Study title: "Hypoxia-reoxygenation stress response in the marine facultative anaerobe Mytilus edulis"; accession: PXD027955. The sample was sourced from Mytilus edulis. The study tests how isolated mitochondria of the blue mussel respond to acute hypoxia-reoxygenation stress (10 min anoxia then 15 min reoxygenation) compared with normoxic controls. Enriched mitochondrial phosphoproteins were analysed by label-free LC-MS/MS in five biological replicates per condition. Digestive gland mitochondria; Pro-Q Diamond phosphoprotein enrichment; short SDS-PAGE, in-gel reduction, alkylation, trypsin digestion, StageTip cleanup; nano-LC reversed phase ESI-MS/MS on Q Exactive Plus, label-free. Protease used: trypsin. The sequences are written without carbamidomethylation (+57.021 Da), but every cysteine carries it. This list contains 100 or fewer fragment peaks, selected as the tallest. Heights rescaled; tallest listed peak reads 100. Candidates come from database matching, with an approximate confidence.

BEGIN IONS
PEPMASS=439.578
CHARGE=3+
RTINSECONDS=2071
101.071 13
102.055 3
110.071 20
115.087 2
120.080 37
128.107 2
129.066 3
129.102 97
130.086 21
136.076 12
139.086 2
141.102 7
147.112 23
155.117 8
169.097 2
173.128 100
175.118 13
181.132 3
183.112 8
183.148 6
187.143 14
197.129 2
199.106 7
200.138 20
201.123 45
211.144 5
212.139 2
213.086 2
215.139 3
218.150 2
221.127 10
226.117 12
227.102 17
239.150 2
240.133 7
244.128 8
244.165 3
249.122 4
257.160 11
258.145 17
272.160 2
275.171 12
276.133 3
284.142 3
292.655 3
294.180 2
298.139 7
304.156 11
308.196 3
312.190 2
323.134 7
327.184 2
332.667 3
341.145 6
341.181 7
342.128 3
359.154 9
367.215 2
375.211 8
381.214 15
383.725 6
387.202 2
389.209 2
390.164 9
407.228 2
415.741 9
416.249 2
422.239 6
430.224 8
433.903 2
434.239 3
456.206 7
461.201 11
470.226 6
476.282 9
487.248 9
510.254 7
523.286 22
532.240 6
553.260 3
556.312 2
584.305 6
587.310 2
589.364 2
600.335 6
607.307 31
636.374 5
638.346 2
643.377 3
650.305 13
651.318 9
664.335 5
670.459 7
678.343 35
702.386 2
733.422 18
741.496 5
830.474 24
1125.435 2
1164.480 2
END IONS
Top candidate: KDDKPPITFQK (0.99)
Modified residues: none; Chemical formula: C60H97N15O18; Intensity explained: 44%; Backbone bonds with an ion: 9 of 10; Protein: TAGLN (MEDL_63466, A0A8S3V391); Protein's organism: Mytilus edulis; Measured neutral mass: 1315.712 Da
Fragment assignments:
129.102 → y1-H2O+
120.080 → imm. F
830.474 → y7+
147.112 → y1+
523.286 → y4+
130.086 → y1-NH3+
733.422 → y6+
258.145 → y2-NH3+
227.102 → b2-NH3+
101.071 → imm. Q
226.117 → b2-H2O+
275.171 → y2+
257.160 → y2-H2O+
359.154 → b3+
487.248 → b4+
415.741 → y7++
244.128 → b2+
456.206 → int DDKP
341.181 → b6++
422.239 → y3+
341.145 → b3-H2O+
470.226 → b4-NH3+
584.305 → b5+
636.374 → y5+
664.335 → b6-NH3+
284.142 → b5-NH3++
332.667 → b6-NH3++
342.128 → b3-NH3+
434.239 → p-NH3+++ iso1
292.655 → b5++
308.196 → int PPI
312.190 → int PIT
556.312 → a5+
407.228 → y7-NH3++
433.903 → p-NH3+++
367.215 → y6++
389.209 → b7-NH3++
294.180 → int PIT-H2O
Further peaks fit a co-eluting peptide: SLAPEYAK [z=2] - b2+ 201.123, y2+ 218.150, b3+ 272.160, y3+ 381.214, y4+ 510.254, y5+ 607.307, y6+ 678.343